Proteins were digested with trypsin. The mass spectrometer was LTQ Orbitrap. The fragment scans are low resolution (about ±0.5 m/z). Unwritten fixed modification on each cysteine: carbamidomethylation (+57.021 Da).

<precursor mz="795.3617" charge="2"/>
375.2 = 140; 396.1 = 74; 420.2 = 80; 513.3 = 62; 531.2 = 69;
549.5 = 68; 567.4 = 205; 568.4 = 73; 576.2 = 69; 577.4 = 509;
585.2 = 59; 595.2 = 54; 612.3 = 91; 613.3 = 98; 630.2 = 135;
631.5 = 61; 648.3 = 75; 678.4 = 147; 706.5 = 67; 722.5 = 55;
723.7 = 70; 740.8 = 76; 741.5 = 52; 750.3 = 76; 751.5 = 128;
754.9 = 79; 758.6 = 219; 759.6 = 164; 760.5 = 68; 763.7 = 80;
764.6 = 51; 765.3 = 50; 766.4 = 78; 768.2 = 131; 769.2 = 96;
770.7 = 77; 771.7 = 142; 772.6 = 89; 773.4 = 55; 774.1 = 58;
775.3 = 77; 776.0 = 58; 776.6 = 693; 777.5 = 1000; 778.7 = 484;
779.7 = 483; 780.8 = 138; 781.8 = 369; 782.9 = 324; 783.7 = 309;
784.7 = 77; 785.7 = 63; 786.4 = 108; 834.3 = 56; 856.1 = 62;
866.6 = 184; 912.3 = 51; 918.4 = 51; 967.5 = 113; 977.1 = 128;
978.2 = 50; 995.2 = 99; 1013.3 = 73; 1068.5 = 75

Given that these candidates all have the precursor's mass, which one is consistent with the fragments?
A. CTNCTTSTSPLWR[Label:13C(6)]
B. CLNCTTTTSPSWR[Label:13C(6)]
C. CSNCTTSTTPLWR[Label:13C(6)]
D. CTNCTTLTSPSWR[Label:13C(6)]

Candidate C: CSNCTTSTTPLWR[Label:13C(6)].

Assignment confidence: 99%
Annotation:
y4 577.4
a5 595.2
y5 678.4
parent-H2O²⁺ 786.4
y7 866.6
b8 912.3
y8 967.5
b9 1013.3
y9 1068.5